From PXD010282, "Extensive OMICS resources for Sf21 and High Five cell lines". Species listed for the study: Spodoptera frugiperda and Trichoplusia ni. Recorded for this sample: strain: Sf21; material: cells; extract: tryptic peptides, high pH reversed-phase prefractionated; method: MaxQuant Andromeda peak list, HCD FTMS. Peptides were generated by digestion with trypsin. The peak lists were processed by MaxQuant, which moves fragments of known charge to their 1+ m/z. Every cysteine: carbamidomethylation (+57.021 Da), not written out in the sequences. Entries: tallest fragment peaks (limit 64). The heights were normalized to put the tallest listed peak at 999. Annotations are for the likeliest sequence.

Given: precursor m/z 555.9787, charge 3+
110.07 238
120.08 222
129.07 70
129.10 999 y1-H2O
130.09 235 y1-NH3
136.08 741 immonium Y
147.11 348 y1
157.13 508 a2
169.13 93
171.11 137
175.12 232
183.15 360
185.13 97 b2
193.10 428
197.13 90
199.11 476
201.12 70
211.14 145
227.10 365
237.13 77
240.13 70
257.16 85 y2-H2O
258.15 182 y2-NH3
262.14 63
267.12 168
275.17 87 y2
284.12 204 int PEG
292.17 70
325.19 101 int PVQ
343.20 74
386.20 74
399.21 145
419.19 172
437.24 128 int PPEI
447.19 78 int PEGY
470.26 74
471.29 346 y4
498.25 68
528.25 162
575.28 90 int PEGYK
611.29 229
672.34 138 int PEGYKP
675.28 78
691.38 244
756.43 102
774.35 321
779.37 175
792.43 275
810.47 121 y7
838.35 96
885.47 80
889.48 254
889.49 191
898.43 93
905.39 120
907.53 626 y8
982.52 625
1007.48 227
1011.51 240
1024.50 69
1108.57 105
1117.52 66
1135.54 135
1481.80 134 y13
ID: AIPEGYKPPEIPVQK [strong]
Mods: none; Precursor error: +0.3 ppm; Intensity explained: 40%; Neutral mass: 1664.914 Da